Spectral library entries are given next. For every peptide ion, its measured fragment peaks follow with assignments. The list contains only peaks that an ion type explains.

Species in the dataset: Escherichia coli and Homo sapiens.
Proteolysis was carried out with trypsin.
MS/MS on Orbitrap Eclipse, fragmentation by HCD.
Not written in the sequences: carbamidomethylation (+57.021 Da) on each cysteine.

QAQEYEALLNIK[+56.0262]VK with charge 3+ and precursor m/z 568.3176
102.055: 6% (imm. E)
129.102: 12% (y1-H2O)
130.086: 9% (y1-NH3)
136.076: 25% (imm. Y)
147.113: 18% (y1)
157.134: 12% (AL-CO internal)
185.128: 6% (AL internal)
200.103: 8% (b2)
200.139: 7% (LN-CO internal)
228.134: 15% (LN internal)
246.181: 13% (y2)
256.202: 7% (K[+56.0262]V-CO internal)
258.108: 9% (QE internal)
284.197: 6% (K[+56.0262]V internal)
293.113: 7% (EY internal)
298.213: 13% (IK[+56.0262] internal)
311.135: 14% (b3-NH3)
328.162: 7% (b3)
329.146: 6% (AQE internal)
341.219: 7% (LLN internal)
364.151: 6% (YEA internal)
412.255: 26% (NIK[+56.0262] internal)
430.303: 45% (y3)
439.194: 8% (b4-H2O)
440.178: 14% (b4-NH3)
457.204: 16% (b4)
511.324: 6% (NIK[+56.0262]V internal)
543.387: 27% (y4)
603.242: 14% (b5-NH3)
620.267: 11% (b5)
640.403: 12% (y5-NH3)
657.429: 100% (y5)
731.298: 12% (b6-H2O)
732.287: 11% (b6-NH3)
749.309: 27% (b6)
753.487: 7% (y6-NH3)
770.513: 79% (y6)
802.335: 17% (b7-H2O)
803.327: 15% (b7-NH3)
820.346: 41% (b7)
883.596: 19% (y7)
915.419: 8% (b8-H2O)
933.429: 13% (b8)
954.633: 13% (y8)
Confidence: 0.90